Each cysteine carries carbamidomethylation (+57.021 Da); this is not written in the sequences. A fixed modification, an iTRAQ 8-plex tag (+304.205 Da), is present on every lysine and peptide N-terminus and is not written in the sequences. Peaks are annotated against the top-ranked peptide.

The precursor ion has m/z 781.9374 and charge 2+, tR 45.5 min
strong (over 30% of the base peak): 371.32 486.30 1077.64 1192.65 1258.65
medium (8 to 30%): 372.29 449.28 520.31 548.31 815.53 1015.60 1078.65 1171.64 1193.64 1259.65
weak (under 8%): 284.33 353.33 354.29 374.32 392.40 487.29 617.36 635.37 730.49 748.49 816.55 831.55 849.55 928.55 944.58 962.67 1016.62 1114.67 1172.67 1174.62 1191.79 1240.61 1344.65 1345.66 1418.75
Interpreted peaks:
y3: 371.32
b9: 1192.65
b8: 1077.64
y4: 486.30
b9 M+1: 1193.64
y9: 1015.60
b8 M+1: 1078.65
y3 M+1: 372.29
b3: 548.31
y11: 1171.64
y7: 815.53
a3: 520.31
b2: 449.28
y9 M+1: 1016.62
b5: 748.49
b5-H2O: 730.49
y11 M+1: 1172.67
b9-H2O: 1174.62
b4: 635.37
y3-NH3: 354.29
y4 M+1: 487.29
b4-H2O: 617.36
b6: 849.55
y3-H2O: 353.33
b7-H2O: 944.58
y8: 928.55
b1: 392.40
b6-H2O: 831.55
b7: 962.67
y10: 1114.67
y7 M+1: 816.55
Plausible peptides:
1) SGVSITIDDPVR (prob. 0.99)
Mods: only the fixed ones; Molecular formula: C60[13C]7H115N18[15N]O23; Calculated mass: 1561.8618 Da; Error: -1.0 ppm; Explained intensity: 84%; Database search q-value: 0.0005; From protein: Apoptotic chromatin condensation inducer in the nucleus (Acin1, E9PST5); Residues: 987-998; Observed mass: 1561.860 Da; Residues whose order the peaks leave open: P10-R12

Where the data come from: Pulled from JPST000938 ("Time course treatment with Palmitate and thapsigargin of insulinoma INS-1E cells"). Source organism: Rattus rattus. The protein sample was treated with trypsin for digestion. The mass spectrometer used was LTQ Orbitrap Velos, with CID as the fragmentation method. Fragment tolerance: 0.5 m/z.